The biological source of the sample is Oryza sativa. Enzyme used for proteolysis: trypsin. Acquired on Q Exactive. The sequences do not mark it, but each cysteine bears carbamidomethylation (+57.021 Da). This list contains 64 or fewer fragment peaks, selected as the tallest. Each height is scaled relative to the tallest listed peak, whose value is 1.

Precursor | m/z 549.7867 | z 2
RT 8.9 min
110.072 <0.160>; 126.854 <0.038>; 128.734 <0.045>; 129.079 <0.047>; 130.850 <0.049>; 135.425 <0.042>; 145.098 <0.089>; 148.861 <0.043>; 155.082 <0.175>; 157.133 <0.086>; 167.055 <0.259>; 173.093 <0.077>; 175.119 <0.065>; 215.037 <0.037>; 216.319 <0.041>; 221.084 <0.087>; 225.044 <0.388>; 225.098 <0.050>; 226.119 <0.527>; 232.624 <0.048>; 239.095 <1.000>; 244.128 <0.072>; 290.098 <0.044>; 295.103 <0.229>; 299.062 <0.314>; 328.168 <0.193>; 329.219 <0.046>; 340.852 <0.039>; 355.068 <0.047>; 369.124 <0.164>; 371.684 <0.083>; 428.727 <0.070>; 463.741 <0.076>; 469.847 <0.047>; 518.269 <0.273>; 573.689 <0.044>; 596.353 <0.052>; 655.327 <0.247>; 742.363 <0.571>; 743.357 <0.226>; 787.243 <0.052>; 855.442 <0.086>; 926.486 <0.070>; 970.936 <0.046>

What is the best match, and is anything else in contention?
ATAISHGNTAR
Match confidence: confident

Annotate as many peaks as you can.
| m/z | ion |
|---|---|
| 742.363 | y7 |
| 226.119 | b3-H2O |
| 518.269 | y5 |
| 655.327 | y6 |
| 328.168 | y6++ |
| 155.082 | b2-H2O |
| 110.072 | imm H |
| 145.098 | a2 |
| 855.442 | y8 |
| 371.684 | y7++ |
| 173.093 | b2 |
| 463.741 | y9++ |
| 244.128 | b3 |
| 926.486 | y9 |
| 175.119 | y1 |
| 225.098 | SH internal |

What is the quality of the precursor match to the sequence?
Calculation gives m/z 549.7862, hence an error of +1.0 ppm.

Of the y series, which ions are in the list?
y1, y5, y6, y7, y8 and y9.

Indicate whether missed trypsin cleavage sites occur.
No site was missed.